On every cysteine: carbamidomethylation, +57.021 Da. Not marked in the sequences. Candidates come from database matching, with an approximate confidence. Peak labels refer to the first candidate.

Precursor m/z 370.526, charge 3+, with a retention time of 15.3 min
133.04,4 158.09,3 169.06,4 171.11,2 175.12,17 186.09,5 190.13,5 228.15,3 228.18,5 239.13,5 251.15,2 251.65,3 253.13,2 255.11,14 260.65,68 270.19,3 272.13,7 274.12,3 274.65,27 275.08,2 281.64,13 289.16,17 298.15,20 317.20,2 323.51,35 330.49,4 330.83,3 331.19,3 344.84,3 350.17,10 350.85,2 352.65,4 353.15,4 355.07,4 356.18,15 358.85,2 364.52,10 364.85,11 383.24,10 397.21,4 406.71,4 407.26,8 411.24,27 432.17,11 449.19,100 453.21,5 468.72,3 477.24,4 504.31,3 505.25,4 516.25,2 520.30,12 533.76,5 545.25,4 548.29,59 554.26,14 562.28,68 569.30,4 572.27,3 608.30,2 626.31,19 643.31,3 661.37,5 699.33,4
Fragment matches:
y1 +R	175.12
y2 +N	289.16
y3 +C	449.19
y4 +L	562.28
y4(2+)	281.64
y5 +H	699.33
y5(2+)	350.17
y6(2+) +L	406.71
y7(3+) +R	323.51
b2 +(+26.02)-DR	298.15
b3 +L	411.24
b4 +H	548.29
b4(2+)	274.65
b5 +L	661.37
b5(2+)	331.19
y1-NH3	158.09
y2-NH3	272.13
y3-NH3	432.17
y4-NH3	545.25
a3	383.24
a4	520.30
parent-H2O(3+)	364.52
parent-NH3(3+)	364.85
int(LH)	251.15
int(RL)	270.19
int(LC)	274.12
int(CN)	275.08
imm. C(cam)	133.04
Peptide call: (+26.02)-DRLHLCNR, probability 0.85
PTMs: an acetaldehyde adduct on the N-terminus
Calculated mass: 1108.5560 Da
Bonds covered: 7 of 7
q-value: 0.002
Species: Equus caballus
Observed mass: 1108.556 Da
Order taken from the database: none

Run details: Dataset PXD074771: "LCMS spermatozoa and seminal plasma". The sample was obtained from Equus caballus. The sample: material: seminal plasma. Digestion: trypsin. Spectra were recorded on Q Exactive HF using HCD fragmentation.